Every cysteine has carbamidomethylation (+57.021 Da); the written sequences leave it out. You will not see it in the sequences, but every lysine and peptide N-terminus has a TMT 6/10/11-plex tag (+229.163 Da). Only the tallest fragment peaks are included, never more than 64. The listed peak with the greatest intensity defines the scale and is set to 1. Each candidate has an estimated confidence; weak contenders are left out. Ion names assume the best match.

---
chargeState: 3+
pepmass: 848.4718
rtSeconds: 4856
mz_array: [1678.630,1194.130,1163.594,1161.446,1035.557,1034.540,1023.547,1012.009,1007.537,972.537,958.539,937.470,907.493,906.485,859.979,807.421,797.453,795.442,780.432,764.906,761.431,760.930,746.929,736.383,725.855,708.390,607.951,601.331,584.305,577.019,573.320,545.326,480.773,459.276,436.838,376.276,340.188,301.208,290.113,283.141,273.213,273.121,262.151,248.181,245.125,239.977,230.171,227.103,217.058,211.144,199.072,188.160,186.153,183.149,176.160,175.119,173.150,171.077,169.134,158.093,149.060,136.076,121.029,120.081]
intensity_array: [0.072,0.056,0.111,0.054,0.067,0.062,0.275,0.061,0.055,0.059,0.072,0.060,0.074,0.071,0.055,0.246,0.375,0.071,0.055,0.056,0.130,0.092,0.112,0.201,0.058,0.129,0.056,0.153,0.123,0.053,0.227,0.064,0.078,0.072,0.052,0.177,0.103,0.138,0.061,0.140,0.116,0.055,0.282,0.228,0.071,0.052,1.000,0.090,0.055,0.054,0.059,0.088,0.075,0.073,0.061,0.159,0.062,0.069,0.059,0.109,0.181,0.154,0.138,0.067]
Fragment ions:
175.119  y1
262.151  y2
601.331  y5
797.453  y7
1023.547  y9
301.208  b1
459.276  b3
573.320  b4
736.383  b5
807.421  b6
906.485  b7
1034.540  b8
1163.594  b9
760.930  b10++
158.093  y1-NH3
245.125  y2-NH3
584.305  y5-NH3
780.432  y7-NH3
859.979  y13-H2O++
273.213  a1
545.326  a4
708.390  a5
183.149  internal PL-CO
211.144  internal PL
227.103  internal PE
273.121  internal TGN
340.188  internal PLE
136.076  imm Y
230.171  whole tag
761.431  b10++ isotope
907.493  b7 isotope
Best match: ATGNYAVQEKPEPVPLESR
Certainty: 99%
Other possibilities: -
Mods: only the fixed ones; Monoisotopic mass: 2542.3797 Da; Error: +5.5 ppm; Bond coverage: 13 of 18; Taxon: Mus musculus

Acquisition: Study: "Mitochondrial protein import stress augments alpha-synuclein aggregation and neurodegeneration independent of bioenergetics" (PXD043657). The sample comes from Mus musculus. Proteolysis was carried out with trypsin. Note that the instrument was Orbitrap Fusion Lumos.